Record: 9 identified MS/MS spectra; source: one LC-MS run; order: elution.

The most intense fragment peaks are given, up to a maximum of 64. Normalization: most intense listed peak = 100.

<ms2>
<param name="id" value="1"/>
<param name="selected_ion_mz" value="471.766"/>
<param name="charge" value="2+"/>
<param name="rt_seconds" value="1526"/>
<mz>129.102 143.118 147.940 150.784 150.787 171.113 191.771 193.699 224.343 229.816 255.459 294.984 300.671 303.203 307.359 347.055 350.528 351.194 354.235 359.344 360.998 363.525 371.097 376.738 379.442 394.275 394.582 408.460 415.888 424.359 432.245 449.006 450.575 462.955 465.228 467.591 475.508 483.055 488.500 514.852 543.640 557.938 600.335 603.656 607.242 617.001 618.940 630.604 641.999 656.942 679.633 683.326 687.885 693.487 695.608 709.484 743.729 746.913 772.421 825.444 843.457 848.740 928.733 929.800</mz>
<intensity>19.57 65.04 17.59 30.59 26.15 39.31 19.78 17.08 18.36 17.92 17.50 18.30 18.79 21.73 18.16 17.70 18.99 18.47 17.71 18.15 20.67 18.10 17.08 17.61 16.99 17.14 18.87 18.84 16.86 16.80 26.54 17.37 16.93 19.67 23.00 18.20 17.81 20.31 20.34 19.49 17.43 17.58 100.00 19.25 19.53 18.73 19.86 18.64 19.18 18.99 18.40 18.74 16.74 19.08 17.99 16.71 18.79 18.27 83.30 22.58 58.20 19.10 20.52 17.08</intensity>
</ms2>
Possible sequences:
* VAATPAEGVK - 0.99
Monoisotopic mass: 941.5182 Da | Matched intensity: 32% | Protein's organism: Chlamydomonas reinhardtii | Measured neutral mass: 941.517 Da
Interpreted peaks:
303.203  y3
432.245  y4
600.335  y6
300.671  y6++
351.194  y7++
772.421  y8
843.457  y9
171.113  b2
129.102  y1-H2O
825.444  y9-H2O
143.118  a2

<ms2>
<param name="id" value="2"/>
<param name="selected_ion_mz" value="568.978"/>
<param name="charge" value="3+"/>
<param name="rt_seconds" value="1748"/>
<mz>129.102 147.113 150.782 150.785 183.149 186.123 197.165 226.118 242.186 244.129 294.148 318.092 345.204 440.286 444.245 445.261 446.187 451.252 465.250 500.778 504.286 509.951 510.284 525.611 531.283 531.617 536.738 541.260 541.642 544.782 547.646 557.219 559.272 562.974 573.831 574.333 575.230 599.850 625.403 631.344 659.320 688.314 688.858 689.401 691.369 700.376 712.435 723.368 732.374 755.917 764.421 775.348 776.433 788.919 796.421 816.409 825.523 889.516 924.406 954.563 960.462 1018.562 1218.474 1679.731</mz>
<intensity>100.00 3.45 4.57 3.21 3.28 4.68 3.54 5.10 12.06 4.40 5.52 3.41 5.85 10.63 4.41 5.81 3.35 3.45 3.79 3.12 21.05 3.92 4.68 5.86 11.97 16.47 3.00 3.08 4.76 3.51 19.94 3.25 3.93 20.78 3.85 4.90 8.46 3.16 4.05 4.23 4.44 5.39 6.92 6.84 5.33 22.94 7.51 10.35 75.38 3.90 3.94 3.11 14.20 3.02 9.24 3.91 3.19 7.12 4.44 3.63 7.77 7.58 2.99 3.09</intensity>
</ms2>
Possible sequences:
* LKSDDKELSGKPLM(+15.99)K - 0.99
Monoisotopic mass: 1703.9128 Da | Matched intensity: 81% | Protein's organism: Chlamydomonas reinhardtii | Measured neutral mass: 1703.912 Da
Interpreted peaks:
147.113  y1
294.148  y2
504.286  y4
689.401  y6
345.204  y6++
776.433  y7
889.516  y8
445.261  y8++
1018.562  y9
573.831  y10++
631.344  y11++
688.858  y12++
732.374  y13++
796.421  y14++
531.283  y14+++
242.186  b2
444.245  b4
559.272  b5
816.409  b7
465.250  b8++
129.102  y1-H2O
440.286  y4-CH4SO
625.403  y6-CH4SO
712.435  y7-CH4SO
825.523  y8-CH4SO
954.563  y9-CH4SO
500.778  y9-H2O++
700.376  y13-CH4SO++
723.368  y13-H2O++
764.421  y14-CH4SO++
541.260  b5-H2O
547.646  p-CH4SO+++
562.974  p-H2O+++
186.123  internal GK
244.129  internal DK
318.092  internal SDD
446.187  internal KSDD
531.617  y14+++ iso1
574.333  y10++ iso1

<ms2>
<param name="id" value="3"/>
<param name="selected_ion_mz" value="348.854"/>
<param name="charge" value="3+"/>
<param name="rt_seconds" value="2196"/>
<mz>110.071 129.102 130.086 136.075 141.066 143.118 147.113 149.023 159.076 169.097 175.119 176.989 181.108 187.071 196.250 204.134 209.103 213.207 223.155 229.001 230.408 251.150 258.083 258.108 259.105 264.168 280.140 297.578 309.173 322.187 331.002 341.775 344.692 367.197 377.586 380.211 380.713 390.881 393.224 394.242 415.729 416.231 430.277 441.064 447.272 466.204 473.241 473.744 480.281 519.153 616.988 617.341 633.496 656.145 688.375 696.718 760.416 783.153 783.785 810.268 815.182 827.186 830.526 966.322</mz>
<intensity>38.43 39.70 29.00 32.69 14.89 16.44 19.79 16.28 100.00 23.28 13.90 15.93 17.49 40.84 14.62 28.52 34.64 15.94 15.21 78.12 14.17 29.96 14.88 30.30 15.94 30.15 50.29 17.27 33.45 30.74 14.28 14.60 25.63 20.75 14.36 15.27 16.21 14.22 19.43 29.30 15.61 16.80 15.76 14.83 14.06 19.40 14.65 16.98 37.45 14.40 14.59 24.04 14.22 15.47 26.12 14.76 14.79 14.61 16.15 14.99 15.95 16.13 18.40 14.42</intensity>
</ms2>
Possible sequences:
* VDAAAHLYGK - 0.99
Monoisotopic mass: 1043.5400 Da | Matched intensity: 37% | Protein's organism: Chlamydomonas reinhardtii | Measured neutral mass: 1043.540 Da
Interpreted peaks:
147.113  y1
204.134  y2
367.197  y3
480.281  y4
617.341  y5
309.173  y5++
688.375  y6
344.692  y6++
380.211  y7++
415.729  y8++
473.241  y9++
129.102  y1-H2O
130.086  y1-NH3
258.108  internal DAA
280.140  internal AAH
322.187  internal AHL
393.224  internal AAHL
110.071  imm H
136.075  imm Y
473.744  y9++ iso1

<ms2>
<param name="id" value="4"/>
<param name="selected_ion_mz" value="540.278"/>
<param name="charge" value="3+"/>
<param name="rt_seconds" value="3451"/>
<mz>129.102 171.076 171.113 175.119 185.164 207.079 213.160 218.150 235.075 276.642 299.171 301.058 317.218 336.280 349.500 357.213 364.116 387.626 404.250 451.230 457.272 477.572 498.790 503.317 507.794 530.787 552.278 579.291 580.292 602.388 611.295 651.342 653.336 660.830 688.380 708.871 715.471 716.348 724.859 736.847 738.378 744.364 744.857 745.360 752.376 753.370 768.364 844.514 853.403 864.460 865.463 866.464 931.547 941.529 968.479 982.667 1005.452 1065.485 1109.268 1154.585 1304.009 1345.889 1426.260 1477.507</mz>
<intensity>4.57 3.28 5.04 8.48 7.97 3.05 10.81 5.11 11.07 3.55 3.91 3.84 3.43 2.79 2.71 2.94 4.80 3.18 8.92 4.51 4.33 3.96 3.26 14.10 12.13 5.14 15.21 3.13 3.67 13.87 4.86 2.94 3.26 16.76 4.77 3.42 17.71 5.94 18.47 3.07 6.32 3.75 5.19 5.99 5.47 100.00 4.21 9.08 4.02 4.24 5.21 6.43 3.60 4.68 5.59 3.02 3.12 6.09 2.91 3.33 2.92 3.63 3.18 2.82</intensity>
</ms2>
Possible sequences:
* IGQVRPDDSVTFER - 0.99
Monoisotopic mass: 1617.8111 Da | Matched intensity: 48% | Protein's organism: Chlamydomonas reinhardtii | Measured neutral mass: 1617.812 Da
Interpreted peaks:
175.119  y1
451.230  y3
552.278  y4
276.642  y4++
651.342  y5
738.378  y6
853.403  y7
1065.485  y9
611.295  y10++
660.830  y11++
724.859  y12++
753.370  y13++
171.113  b2
299.171  b3
968.479  b9
716.348  y12-NH3++
744.364  y13-H2O++
744.857  y13-NH3++
745.360  y13-NH3++ iso1
Another precursor seems to contribute: M(+15.99)SELVVSVAK [z=2] - y2 218.150, b2 235.075, y3 317.218, b3 364.116, y4 404.250, y5 503.317, y6 602.388, y7 715.471, y8 844.514, y9 931.547

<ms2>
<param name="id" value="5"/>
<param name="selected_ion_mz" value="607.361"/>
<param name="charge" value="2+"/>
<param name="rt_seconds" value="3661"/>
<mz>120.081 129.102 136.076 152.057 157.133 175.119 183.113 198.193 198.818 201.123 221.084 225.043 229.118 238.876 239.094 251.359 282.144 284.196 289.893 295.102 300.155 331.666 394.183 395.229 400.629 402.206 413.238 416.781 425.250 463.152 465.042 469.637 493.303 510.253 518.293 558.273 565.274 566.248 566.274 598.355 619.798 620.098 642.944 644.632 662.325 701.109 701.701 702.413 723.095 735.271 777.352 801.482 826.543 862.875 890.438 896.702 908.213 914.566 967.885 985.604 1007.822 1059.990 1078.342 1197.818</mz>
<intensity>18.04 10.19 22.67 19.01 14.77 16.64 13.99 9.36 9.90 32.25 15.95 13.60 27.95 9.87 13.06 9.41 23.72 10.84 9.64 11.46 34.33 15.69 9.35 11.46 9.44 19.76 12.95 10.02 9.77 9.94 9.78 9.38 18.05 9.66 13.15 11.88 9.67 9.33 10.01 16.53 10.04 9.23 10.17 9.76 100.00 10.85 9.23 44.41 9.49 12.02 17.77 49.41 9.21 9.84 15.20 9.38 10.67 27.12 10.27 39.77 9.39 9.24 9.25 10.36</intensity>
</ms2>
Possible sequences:
* EVAIVALGEGKK - 0.90
Monoisotopic mass: 1212.7078 Da | Matched intensity: 36% | Protein's organism: Chlamydomonas reinhardtii | Measured neutral mass: 1212.707 Da
Interpreted peaks:
518.293  y5
702.413  y7
801.482  y8
914.566  y9
985.604  y10
493.303  y10++
229.118  b2
300.155  b3
413.238  b4
129.102  y1-H2O
282.144  b3-H2O
395.229  b4-H2O
201.123  a2
598.355  p-H2O++
284.196  internal VAI

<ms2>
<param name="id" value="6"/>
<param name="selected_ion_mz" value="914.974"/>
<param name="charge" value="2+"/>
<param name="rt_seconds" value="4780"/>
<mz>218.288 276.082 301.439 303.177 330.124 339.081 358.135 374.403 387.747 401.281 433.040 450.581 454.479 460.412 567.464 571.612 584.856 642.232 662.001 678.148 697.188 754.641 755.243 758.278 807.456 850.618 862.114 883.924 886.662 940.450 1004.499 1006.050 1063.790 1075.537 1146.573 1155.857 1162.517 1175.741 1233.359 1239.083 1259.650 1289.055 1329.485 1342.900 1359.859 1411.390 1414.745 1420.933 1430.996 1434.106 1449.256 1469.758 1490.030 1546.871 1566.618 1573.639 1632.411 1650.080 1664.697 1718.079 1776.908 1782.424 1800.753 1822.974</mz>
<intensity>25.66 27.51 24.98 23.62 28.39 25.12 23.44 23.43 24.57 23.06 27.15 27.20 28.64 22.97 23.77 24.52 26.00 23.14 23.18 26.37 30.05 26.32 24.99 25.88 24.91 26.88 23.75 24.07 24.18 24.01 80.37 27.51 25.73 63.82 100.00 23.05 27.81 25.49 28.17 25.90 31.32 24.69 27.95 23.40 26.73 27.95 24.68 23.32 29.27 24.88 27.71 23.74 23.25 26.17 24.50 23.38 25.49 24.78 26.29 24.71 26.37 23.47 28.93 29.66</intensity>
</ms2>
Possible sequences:
* VINDQLAAGSSLEEVAGR - 0.90
Monoisotopic mass: 1827.9327 Da | Matched intensity: 17% | Protein's organism: Chlamydomonas reinhardtii | Measured neutral mass: 1827.933 Da
Interpreted peaks:
303.177  y3
1004.499  y10
1075.537  y11
1146.573  y12
1259.650  y13

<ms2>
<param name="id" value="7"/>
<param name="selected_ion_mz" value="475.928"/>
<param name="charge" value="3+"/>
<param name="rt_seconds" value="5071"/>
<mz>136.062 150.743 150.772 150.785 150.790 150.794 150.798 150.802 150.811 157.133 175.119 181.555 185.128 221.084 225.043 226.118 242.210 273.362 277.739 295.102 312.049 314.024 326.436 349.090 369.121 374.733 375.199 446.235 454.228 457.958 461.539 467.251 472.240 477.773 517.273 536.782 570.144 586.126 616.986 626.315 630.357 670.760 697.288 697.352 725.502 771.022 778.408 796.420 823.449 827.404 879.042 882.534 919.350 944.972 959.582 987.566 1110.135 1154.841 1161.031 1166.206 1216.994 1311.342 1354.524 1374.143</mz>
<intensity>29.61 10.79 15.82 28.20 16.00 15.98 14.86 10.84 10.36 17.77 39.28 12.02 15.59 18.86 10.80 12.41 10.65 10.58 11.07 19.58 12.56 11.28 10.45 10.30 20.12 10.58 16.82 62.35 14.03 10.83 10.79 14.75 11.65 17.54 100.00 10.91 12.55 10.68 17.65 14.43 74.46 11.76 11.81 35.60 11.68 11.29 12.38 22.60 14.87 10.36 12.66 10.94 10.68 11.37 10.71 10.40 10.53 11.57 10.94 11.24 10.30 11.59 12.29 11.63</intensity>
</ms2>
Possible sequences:
* LAATDPGAVLAAAER - 0.99
Monoisotopic mass: 1424.7623 Da | Matched intensity: 42% | Protein's organism: Chlamydomonas reinhardtii | Measured neutral mass: 1424.762 Da
Interpreted peaks:
175.119  y1
375.199  y3
446.235  y4
517.273  y5
630.357  y6
477.773  y10++
185.128  b2
472.240  b5
626.315  b7
697.352  b8
796.420  b9
454.228  b5-H2O
778.408  b9-H2O
157.133  a2
226.118  internal PGA

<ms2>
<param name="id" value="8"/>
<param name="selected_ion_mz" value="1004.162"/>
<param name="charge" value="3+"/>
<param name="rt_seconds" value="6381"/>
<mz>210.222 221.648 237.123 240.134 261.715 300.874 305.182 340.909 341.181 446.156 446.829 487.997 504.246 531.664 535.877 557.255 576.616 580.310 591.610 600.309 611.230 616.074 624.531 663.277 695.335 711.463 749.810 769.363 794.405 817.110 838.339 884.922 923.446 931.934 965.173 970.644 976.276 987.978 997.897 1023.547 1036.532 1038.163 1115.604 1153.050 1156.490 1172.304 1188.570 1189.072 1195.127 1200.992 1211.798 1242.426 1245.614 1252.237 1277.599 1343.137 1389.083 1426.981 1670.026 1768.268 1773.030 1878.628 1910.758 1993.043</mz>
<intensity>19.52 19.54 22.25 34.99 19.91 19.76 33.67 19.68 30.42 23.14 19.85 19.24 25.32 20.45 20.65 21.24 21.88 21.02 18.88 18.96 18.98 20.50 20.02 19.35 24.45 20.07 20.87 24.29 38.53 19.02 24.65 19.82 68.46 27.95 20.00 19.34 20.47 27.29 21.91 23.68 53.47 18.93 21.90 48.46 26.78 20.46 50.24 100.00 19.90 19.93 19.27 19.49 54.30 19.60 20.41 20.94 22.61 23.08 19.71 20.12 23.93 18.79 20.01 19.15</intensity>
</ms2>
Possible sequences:
* GTVTYIAPTGHYNVEEEIIEVDFQGTK - 0.90
Monoisotopic mass: 3009.4607 Da | Matched intensity: 34% | Protein's organism: Chlamydomonas reinhardtii | Measured neutral mass: 3009.464 Da
Interpreted peaks:
305.182  y3
580.310  y5
695.335  y6
794.405  y7
923.446  y8
1036.532  y9
1153.050  y20++
1188.570  y21++
987.978  b18++
240.134  b3-H2O
341.181  b4-H2O
504.246  b5-H2O
1189.072  y21++ iso1

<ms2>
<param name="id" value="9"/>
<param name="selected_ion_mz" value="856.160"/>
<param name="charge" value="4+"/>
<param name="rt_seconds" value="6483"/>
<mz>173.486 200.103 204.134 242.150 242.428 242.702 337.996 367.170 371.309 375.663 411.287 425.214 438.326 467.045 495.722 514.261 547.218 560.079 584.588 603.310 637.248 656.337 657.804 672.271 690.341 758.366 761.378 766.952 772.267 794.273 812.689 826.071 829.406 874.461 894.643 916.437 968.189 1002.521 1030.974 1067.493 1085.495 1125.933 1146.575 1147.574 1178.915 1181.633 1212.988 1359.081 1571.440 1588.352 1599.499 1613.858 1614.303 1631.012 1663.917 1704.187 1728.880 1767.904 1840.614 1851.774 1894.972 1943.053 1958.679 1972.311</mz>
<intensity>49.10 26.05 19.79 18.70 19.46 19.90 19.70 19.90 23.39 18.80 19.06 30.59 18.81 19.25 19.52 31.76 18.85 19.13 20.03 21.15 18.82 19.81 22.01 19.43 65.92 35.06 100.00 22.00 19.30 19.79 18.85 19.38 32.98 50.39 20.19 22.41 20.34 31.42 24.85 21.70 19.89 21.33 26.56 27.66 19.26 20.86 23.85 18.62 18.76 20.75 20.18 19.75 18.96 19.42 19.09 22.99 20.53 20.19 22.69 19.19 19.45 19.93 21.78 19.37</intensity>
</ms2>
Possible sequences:
* AAVTDATGAASSAAADAM(+15.99)AAATGAAAAAGSQLASAQEAGK - 0.90
Monoisotopic mass: 3420.6063 Da | Matched intensity: 33% | Protein's organism: Chlamydomonas reinhardtii | Measured neutral mass: 3420.611 Da
Interpreted peaks:
204.134  y2
603.310  y6
690.341  y7
761.378  y8
874.461  y9
1002.521  y10
1146.575  y12
242.150  b3
758.366  b9
829.406  b10
916.437  b11
514.261  y5-H2O
200.103  internal GAA
1147.574  y12 iso1

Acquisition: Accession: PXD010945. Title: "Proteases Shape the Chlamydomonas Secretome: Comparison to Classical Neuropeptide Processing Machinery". Sample organism: Chlamydomonas reinhardtii. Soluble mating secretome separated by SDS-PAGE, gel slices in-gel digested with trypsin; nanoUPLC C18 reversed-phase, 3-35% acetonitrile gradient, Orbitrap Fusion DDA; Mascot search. Recorded for this sample: material: soluble secretome of mating gametes; extract: SDS-PAGE gel slice, tryptic digest. Digestion: trypsin. Spectra were acquired on Orbitrap Fusion.